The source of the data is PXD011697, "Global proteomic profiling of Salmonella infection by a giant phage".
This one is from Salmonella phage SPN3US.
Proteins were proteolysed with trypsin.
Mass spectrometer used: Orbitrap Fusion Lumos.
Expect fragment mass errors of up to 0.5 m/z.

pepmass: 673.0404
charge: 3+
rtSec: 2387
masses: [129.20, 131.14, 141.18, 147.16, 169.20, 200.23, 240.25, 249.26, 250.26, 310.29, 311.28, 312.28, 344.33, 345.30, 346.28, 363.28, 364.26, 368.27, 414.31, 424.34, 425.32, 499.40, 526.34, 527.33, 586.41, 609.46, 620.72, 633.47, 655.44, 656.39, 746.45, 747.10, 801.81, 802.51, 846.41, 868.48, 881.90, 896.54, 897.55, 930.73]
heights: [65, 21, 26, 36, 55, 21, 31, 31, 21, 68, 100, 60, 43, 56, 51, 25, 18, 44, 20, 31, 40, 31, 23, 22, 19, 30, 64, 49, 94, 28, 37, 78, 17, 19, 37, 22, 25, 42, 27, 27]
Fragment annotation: y1-H2O (129.20), y18+++ (620.72), y8 (896.54), y14++ (746.45), y16++ (846.41), y1 (147.16), y8 iso1 (897.55), b2-H2O (141.18), y17++ (881.90), b6 (526.34), a2 (131.14), y5 (586.41)
Potential peptides:
1) GTPAAQPVAEAKPVNPVKDK (90%)
Modifications: none | Precursor mass error: -0.5 ppm | Matched intensity: 27% | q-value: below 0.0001 | Precursor neutral mass: 2016.099 Da